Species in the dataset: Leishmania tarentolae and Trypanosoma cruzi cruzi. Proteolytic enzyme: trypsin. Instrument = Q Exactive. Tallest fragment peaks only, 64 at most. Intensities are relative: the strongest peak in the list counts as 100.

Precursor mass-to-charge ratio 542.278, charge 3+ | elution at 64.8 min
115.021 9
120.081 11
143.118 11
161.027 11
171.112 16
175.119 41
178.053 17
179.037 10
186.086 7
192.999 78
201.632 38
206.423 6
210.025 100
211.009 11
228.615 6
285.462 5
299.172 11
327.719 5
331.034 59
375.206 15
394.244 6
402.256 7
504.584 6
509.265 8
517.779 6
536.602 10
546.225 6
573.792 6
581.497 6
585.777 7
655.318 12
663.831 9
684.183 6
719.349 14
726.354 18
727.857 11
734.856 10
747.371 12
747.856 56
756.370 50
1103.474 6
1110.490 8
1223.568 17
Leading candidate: LGQYEREAFEARR
Estimated confidence: very high, 99%
Could also be: none close
Molecular formula: C70H109N23O22
Calculated monoisotopic mass: 1623.8118 Da
Backbone bonds with an ion: 8 of 12
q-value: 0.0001
Source protein: Ubiquitin-like domain-containing protein (C3747_261g35, A0A2V2VP30)
Protein positions: 23-35
Taxon: Trypanosoma cruzi
Ion assignments: 175.119 = y1; 402.256 = y3; 201.632 = y3++; 375.206 = y6++; 517.779 = y8++; 663.831 = y10++; 727.857 = y11++; 756.370 = y12++; 504.584 = y12+++; 171.112 = b2; 299.172 = b3; 747.371 = b6; 1223.568 = b10; 509.265 = y8-NH3++; 573.792 = y9-NH3++; 655.318 = y10-NH3++; 719.349 = y11-NH3++; 747.856 = y12-NH3++; 143.118 = a2; 536.602 = p-NH3+++; 186.086 = int(GQ); 120.081 = immonium F